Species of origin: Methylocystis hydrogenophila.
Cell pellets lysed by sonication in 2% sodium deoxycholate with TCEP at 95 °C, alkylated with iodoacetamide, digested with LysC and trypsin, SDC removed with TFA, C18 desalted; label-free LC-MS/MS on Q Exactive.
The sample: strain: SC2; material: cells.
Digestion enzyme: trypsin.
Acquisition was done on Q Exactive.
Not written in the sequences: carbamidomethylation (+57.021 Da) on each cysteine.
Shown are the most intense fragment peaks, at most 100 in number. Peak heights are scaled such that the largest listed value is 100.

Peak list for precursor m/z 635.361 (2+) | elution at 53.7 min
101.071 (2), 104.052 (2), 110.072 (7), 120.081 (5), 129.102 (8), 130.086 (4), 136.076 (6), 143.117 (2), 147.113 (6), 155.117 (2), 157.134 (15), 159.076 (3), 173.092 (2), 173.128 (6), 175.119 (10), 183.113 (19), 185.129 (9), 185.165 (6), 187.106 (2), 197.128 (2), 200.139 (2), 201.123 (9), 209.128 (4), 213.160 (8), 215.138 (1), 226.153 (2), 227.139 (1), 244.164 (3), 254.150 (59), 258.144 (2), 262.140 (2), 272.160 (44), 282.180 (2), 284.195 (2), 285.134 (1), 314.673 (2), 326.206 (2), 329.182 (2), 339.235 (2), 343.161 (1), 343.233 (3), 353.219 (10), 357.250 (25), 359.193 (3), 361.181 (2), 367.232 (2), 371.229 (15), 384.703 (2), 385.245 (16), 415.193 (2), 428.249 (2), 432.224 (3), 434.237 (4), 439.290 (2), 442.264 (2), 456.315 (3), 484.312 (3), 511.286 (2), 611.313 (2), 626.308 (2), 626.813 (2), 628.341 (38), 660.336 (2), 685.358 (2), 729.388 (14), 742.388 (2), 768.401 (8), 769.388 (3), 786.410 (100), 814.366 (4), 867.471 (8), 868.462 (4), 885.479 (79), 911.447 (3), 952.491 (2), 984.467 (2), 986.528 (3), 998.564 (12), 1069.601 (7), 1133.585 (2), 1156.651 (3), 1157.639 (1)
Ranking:
1) LSAIVGTPVAGER: 99%
PTMs: none
Monoisotopic mass: 1268.7089 Da
Matched intensity: 81%
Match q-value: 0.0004
Residues whose order the peaks leave open: L1-S2, P8-V9, G11-E12
Annotation: 157.13 (int. AI-CO), 159.08 (int. SA), 173.13 (a2), 175.12 (y1), 183.11 (b2-H2O), 185.13 (int. AI), 185.17 (int. IV-CO), 197.13 (int. PV), 201.12 (b2), 213.16 (int. IV), 244.16 (a3), 254.15 (b3-H2O), 258.14 (int. VGT), 272.16 (b3), 284.20 (int. AIV), 314.67 (y6 2+), 357.25 (a4), 361.18 (y3), 367.23 (b4-H2O), 371.23 (int. SAIV), 384.70 (y8-H2O 2+), 385.25 (b4), 415.19 (y4-NH3), 432.22 (y4), 434.24 (y9-H2O 2+), 456.32 (a5), 484.31 (b5), 611.31 (y6-NH3), 628.34 (y6), 729.39 (y7), 768.40 (y8-H2O), 769.39 (y8-NH3), 786.41 (y8), 867.47 (y9-H2O), 885.48 (y9), 998.56 (y10), 1069.60 (y11)